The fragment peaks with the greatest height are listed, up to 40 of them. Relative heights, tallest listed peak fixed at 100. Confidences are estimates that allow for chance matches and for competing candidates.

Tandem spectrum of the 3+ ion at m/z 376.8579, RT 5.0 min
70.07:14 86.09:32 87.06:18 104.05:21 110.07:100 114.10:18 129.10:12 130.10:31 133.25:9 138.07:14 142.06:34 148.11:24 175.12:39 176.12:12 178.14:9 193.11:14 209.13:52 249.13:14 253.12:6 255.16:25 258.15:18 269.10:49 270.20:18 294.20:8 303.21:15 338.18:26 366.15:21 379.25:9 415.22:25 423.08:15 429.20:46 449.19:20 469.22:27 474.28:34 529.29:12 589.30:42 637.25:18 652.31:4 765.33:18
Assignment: ASLHMDGGGKR, probability 0.99
Molecular formula: C45H77N17O15S | Share of listed intensity explained: 50% | Bond coverage: 6 of 10 | From protein: glyceraldehyde-3-phosphate dehydrogenase (phosphorylating) (413924, A0A7M7GYR6) | Species: Apis mellifera | Residues the ladder does not order: A1-L3, H4-M5
Peak annotations:
70.07 14 ?
86.09 32 ?
87.06 18 ?
104.05 21 ?
110.07 100 immonium H
114.10 18 ?
129.10 12 ?
130.10 31 ?
133.25 9 ?
138.07 14 ?
142.06 34 ?
148.11 24 ?
175.12 39 y1
176.12 12 y1 isotope
178.14 9 ?
193.11 14 ?
209.13 52 y4^2+
249.13 14 ?
253.12 6 ?
255.16 25 ?
258.15 18 ?
269.10 49 int. HM
270.20 18 ?
294.20 8 ?
303.21 15 y2
338.18 26 int. SLH
366.15 21 ?
379.25 9 ?
415.22 25 ?
423.08 15 ?
429.20 46 y8^2+
449.19 20 ?
469.22 27 b10-17^2+
474.28 34 y5
529.29 12 ?
589.30 42 y6
637.25 18 b6-18
652.31 4 ?
765.33 18 ?

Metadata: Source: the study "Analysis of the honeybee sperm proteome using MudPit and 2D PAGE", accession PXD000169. In terms of species, the sample is from Apis mellifera. Sample details: material: sperm; time: adult male, 2-3 weeks after emergence; method: MudPIT, strong cation exchange then C18, Agilent QTOF. The protein sample was treated with trypsin for digestion.